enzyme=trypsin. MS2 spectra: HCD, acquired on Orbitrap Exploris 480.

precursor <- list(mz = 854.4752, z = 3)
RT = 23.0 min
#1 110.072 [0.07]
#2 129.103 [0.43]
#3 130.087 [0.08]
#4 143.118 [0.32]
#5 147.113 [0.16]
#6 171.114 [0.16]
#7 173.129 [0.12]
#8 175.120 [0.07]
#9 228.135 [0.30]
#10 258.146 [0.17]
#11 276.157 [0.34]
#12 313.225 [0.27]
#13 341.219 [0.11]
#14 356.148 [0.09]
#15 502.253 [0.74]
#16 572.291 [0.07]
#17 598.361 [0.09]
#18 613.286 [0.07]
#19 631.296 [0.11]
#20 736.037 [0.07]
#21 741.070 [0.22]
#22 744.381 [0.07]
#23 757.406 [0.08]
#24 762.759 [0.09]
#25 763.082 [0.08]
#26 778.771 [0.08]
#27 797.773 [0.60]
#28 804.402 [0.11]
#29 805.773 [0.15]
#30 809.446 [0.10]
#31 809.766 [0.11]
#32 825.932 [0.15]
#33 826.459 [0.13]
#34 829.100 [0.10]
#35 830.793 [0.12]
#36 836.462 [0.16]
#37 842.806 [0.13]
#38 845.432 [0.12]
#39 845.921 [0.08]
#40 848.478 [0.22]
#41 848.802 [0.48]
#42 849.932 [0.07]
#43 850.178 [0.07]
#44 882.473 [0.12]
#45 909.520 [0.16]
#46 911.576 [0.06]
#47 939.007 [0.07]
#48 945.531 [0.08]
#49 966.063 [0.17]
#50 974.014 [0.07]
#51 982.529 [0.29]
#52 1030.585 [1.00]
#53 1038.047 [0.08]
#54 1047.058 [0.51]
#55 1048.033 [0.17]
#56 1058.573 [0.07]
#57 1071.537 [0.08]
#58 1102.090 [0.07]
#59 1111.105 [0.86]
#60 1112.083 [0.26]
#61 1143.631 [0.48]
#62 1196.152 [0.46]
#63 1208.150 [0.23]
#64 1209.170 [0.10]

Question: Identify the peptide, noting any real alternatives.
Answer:
  AVGIKESLIHKIERNEIEPEEK (confidence 0.99)

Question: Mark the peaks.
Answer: 110.072 H immonium, 129.103 y1-H2O, 130.087 y1-NH3, 143.118 a2, 147.113 y1, 171.114 b2, 228.135 b3, 258.146 y2-H2O, 276.157 y2, 313.225 a4, 341.219 b4, 356.148 EPE internal, 502.253 y4, 572.291 y9^2, 598.361 b6, 613.286 y5-H2O, 631.296 y5, 744.381 y6, 757.406 y12^2, 797.773 y20^3, 825.932 y13^2, 830.793 y21^3, 848.478 p-H2O^3, 848.802 p-NH3^3, 882.473 y14^2, 909.520 b16^2, 939.007 y15^2, 966.063 b17^2, 974.014 y16-NH3^2, 982.529 y16^2, 1030.585 b18^2, 1038.047 y17-H2O^2, 1047.058 y17^2, 1102.090 y18-H2O^2, 1111.105 y18^2, 1143.631 b20^2, 1196.152 y20^2, 1208.150 b21^2